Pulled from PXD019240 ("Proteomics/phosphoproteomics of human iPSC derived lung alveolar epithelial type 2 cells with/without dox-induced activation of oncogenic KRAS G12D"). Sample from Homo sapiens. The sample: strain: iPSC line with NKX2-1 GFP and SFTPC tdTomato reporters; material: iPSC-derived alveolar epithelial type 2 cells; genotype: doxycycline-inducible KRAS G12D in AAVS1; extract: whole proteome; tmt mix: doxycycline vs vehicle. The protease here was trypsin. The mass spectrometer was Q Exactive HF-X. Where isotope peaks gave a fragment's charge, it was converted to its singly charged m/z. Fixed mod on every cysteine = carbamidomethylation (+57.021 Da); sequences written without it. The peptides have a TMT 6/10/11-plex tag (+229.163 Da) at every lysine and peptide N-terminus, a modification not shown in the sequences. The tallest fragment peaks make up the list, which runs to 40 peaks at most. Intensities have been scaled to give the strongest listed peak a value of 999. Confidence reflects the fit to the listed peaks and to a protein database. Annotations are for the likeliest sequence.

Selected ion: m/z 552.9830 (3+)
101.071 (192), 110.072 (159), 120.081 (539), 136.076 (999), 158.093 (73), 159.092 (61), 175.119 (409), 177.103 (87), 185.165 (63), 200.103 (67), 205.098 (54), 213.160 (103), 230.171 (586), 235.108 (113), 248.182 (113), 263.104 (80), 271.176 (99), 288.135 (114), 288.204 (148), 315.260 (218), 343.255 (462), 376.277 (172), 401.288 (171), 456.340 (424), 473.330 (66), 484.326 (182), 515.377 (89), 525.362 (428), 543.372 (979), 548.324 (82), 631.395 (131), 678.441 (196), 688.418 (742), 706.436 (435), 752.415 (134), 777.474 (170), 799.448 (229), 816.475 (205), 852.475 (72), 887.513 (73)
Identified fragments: 136.076 imm(Y); 543.372 b3; 688.418 b4-H2O; 230.171 intact tag; 120.081 imm(F); 343.255 b1; 706.436 b4; 525.362 b3-H2O; 456.340 b2; 175.119 y1; 315.260 a1; 816.475 y7-CH4SO; 678.441 a4; 101.071 imm(Q); 484.326 y4-CH4SO; 401.288 y3; 777.474 b5; 288.204 y2; 752.415 y6; 631.395 y5-CH4SO; 235.108 int YA; 271.176 y2-NH3; 515.377 a3; 177.103 int GF-CO; 548.324 y4; 887.513 y8-CH4SO; 158.093 y1-NH3; 200.103 int AQ; 205.098 int GF
Possible peptides:
* IISYAQGFM(+15.99)LLR: 0.99
PTMs: oxidation on M9
Molecular formula: C74[13C]4H126N17[15N]O19S
Theoretical neutral mass: 1655.9272 Da
Intensity explained: 87%
Bond coverage: 10 of 11
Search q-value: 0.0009
Protein: 6-phosphogluconate dehydrogenase, decarboxylating (PGD, P52209)
Position in protein: 332-343
Measured neutral mass: 1655.927 Da